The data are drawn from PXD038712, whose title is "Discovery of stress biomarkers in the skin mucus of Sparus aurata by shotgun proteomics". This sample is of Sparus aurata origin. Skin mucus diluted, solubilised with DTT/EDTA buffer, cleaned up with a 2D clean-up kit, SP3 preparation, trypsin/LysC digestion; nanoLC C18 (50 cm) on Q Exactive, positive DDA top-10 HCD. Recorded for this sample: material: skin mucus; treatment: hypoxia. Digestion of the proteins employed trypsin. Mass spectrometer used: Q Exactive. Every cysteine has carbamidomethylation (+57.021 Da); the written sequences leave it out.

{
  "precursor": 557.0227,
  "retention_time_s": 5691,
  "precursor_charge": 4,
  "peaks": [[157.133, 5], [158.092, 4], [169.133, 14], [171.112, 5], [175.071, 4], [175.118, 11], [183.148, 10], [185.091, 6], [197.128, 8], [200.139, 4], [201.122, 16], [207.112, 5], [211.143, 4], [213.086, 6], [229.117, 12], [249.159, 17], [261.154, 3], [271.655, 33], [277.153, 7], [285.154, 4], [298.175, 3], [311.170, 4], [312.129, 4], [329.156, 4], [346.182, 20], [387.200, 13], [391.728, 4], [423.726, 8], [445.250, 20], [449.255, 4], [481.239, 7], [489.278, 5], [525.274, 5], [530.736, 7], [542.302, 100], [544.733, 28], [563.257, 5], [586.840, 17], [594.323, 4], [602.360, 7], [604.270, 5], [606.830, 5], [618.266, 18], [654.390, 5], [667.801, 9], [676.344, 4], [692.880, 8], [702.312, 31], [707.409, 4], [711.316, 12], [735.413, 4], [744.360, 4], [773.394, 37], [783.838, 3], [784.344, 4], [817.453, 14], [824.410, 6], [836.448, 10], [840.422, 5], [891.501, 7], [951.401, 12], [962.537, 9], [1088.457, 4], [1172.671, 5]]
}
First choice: SSAKDEDAFHFVSYVPVNGR
ID confidence: 0.99
Modified residues: none
Mass error: +3.1 ppm
Share of listed intensity explained: 53%
Bonds covered: 10 of 19
Neutral mass: 2224.062 Da
Interpreted peaks: 158.092 y(1)-NH3, 169.133 VP-CO internal, 175.071 b(2), 175.118 y(1), 197.128 VP internal, 200.139 AK internal, 271.655 y(5)²⁺, 311.170 PVN internal, 329.156 y(3)-NH3, 346.182 y(3), 445.250 y(4), 525.274 y(5)-NH3, 542.302 y(5), 544.733 b(10)²⁺, 618.266 b(6), 667.801 b(12)²⁺, 702.312 b(13)-H2O²⁺, 711.316 b(13)²⁺, 783.838 b(14)-H2O²⁺, 784.344 b(14)-H2O²⁺ 13C, 951.401 b(9), 1088.457 b(10)
Probably co-isolated: LGNPDPIAGVVFRGEK, 3+, precursor 556.97. Ions: 171.112 b(2), 285.154 b(3), 489.278 y(4), 735.413 y(6), 891.501 y(8), 962.537 y(9), 1172.671 y(11)